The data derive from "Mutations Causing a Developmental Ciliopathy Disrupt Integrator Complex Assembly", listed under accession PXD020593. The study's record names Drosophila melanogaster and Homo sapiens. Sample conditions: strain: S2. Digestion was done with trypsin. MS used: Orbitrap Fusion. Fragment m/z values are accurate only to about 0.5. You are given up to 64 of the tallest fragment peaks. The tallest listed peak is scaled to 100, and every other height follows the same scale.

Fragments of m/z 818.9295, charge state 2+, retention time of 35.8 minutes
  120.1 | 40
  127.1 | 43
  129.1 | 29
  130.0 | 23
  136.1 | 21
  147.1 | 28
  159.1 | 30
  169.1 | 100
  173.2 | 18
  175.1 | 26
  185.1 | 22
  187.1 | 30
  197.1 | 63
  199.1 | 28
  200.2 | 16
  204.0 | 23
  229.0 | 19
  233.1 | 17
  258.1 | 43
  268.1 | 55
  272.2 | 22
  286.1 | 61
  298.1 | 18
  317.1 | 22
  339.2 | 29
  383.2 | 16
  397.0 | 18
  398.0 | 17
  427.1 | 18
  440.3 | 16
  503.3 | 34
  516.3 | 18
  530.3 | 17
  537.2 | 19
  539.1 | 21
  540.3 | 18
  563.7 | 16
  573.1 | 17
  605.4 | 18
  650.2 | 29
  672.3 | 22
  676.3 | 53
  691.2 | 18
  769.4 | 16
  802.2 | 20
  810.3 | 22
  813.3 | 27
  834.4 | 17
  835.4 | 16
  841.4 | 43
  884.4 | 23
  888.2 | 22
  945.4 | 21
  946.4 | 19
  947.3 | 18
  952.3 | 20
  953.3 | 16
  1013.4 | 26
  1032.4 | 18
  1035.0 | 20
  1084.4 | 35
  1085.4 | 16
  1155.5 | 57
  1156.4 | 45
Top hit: VWPVAAEAYFWLGK
Estimated probability: 99%
Alternatives: nothing close
Molecular formula: C83H113N17O18
Calculated monoisotopic mass: 1635.8449 Da
Precursor error: -0.3 ppm
Backbone bonds with an ion: 13 of 13
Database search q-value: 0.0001
Species: Drosophila melanogaster
Measured neutral mass: 1635.844 Da
Matched peaks:
147.1  y1
204.0  y2
317.1  y3
503.3  y4
650.2  y5
813.3  y6
884.4  y7
1013.4  y8
1084.4  y9
1155.5  y10
676.3  y12^2
769.4  y13^2
286.1  b2
383.2  b3
129.1  y1-H2O
268.1  b2-H2O
258.1  a2
120.1  F immonium
136.1  Y immonium
159.1  W immonium
1085.4  y9 M+1
1156.4  y10 M+1